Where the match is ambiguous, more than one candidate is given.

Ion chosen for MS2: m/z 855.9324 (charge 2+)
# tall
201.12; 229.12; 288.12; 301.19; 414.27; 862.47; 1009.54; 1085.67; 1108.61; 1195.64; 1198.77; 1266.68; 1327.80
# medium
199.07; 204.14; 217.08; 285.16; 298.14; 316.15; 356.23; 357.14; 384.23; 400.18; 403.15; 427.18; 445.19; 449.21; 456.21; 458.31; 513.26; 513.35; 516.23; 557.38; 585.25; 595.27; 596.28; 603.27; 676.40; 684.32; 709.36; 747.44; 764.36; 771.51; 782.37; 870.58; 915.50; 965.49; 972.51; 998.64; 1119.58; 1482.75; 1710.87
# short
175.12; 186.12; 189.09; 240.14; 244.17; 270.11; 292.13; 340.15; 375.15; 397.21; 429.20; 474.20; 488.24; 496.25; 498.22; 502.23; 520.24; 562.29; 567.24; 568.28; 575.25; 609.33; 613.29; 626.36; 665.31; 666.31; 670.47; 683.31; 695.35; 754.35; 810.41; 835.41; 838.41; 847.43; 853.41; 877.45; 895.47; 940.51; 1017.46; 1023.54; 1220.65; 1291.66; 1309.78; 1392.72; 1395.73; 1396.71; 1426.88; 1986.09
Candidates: unknown
Observed mass: 1709.850 Da

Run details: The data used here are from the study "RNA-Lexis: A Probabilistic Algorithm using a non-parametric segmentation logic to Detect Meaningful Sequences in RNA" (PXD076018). Sample organism: Homo sapiens. Enzyme: trypsin. Acquisition was done on Orbitrap Exploris 480. Peaks come from MaxQuant's processed lists, in which most multiply charged fragments are given as 1+.